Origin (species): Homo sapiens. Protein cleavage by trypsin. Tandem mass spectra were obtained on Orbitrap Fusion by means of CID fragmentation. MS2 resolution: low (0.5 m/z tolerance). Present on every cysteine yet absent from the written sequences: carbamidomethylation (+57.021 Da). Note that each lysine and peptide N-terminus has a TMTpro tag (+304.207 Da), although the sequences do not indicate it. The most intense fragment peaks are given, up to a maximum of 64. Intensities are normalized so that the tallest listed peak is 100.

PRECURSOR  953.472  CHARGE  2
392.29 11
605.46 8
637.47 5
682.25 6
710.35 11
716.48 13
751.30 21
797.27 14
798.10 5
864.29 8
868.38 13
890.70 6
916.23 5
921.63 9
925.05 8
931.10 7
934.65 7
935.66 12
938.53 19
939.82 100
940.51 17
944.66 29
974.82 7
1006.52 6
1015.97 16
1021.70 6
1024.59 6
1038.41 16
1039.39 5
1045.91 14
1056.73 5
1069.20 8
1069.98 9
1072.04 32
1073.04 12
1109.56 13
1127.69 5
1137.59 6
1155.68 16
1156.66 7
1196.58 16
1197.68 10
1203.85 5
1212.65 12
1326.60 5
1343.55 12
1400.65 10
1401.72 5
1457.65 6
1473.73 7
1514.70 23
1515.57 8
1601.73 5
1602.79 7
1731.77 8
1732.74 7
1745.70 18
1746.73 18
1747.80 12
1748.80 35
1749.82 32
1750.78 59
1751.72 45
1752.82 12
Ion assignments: y7 at 637.47; y9 at 751.30; y10 at 864.29; y12 at 1038.41; y13 at 1109.56; y14 at 1196.58; y15 at 1343.55; y16 at 1400.65; y17 at 1457.65; y18 at 1514.70; b1 at 392.29; b5 at 710.35; b6 at 797.27; b7 at 868.38; b10 at 1155.68; b11 at 1212.65; b14 at 1473.73; b18 at 1731.77; b9-H2O at 1024.59; b10-H2O at 1137.59; a5 at 682.25; a10 at 1127.69; precursor-H2O^2 at 944.66; b6 M+1 at 798.10; y12 M+1 at 1039.39; b10 M+1 at 1156.66; y14 M+1 at 1197.68; y16 M+1 at 1401.72; y18 M+1 at 1515.57; b18 M+1 at 1732.74
ID: SGGGFSASSLGGGFGGGSR
Assignment confidence: 99%
PTMs: only the fixed ones | Molecular formula: C74[13C]7H125N23[15N]2O28 | Calculated mass: 1904.9301 Da | Matched intensity: 35% | Cleavages seen: 13 of 18 | Protein match: Keratin, type I cytoskeletal 9 (KRT9, P35527) | Taxon: Homo sapiens | Order not shown by the fragments: G13-F14, G15-S18